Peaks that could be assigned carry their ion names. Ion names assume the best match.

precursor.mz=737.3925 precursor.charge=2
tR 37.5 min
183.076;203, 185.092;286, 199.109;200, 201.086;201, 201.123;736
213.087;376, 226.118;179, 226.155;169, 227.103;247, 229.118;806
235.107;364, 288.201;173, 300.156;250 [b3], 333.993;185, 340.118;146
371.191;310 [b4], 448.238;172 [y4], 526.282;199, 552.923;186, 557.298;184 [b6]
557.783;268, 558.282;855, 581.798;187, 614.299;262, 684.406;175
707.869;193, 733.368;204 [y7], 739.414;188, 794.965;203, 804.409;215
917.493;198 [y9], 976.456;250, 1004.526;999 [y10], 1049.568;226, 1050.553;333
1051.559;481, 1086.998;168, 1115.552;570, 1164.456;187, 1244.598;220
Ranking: {"VAEAVSALEGVTAEK": 0.85}
PTMs: none
Mass error: -1.2 ppm
Explained intensity: 19%
Backbone bonds with an ion: 6 of 14
Taxon: Chaetomium thermophilum
Residues whose order the peaks leave open: V1-E3, A7-L8, E9-V11, T12-K15

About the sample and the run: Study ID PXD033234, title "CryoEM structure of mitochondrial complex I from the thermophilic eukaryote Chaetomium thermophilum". In terms of species, the sample is from Thermochaetoides thermophila. Experimental condition: material: purified mitochondrial complex I. Digest: trypsin. Acquisition details: instrument Orbitrap Fusion Lumos, fragmentation HCD.